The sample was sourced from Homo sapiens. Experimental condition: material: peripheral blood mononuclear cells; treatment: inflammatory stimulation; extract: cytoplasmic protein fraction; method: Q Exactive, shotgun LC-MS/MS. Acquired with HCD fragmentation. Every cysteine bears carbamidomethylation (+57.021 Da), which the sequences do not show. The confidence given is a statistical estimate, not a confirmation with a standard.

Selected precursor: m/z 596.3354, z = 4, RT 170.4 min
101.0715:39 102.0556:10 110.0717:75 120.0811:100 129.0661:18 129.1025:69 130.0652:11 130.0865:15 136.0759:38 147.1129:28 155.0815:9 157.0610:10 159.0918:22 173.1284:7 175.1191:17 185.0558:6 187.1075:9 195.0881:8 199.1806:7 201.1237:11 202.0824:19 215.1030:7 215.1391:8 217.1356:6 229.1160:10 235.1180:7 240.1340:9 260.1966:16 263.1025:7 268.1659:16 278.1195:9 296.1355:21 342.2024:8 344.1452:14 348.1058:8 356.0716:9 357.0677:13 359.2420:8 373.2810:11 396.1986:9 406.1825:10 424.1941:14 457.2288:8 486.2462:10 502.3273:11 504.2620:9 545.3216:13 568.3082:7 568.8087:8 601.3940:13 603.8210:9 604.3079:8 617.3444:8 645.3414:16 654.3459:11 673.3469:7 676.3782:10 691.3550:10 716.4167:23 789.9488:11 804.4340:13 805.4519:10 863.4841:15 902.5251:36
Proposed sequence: GATGHPGIIPPHATLVFDVELLK, 0.99
PTMs: none; Calculated monoisotopic mass: 2381.3107 Da; Matched intensity: 71%; Neutral mass: 2381.312 Da
Matched peaks:
a2: 101.0715
E immonium: 102.0556
H immonium: 110.0717
F immonium: 120.0811
b2: 129.0661
y1-H2O: 129.1025
y1-NH3: 130.0865
y1: 147.1129
int. PG: 155.0815
int. DV-CO: 187.1075
int. GH: 195.0881
int. VE-CO: 201.1237
int. DV: 215.1030
int. TL: 215.1391
int. VE: 229.1160
int. HP: 235.1180
y2: 260.1966
int. FD: 263.1025
int. PGI: 268.1659
int. TGH: 296.1355
int. VEL: 342.2024
int. DVE: 344.1452
y3: 373.2810
a5: 396.1986
b5-H2O: 406.1825
b5: 424.1941
int. DVEL: 457.2288
y4: 502.3273
b12++: 568.3082
b12++ isotope: 568.8087
y5: 601.3940
b13++: 603.8210
int. PPHATL: 617.3444
b14-H2O++: 645.3414
b14++: 654.3459
b8-H2O: 673.3469
b8: 691.3550
y6: 716.4167
y14++: 789.9488
b9: 804.4340
y7: 863.4841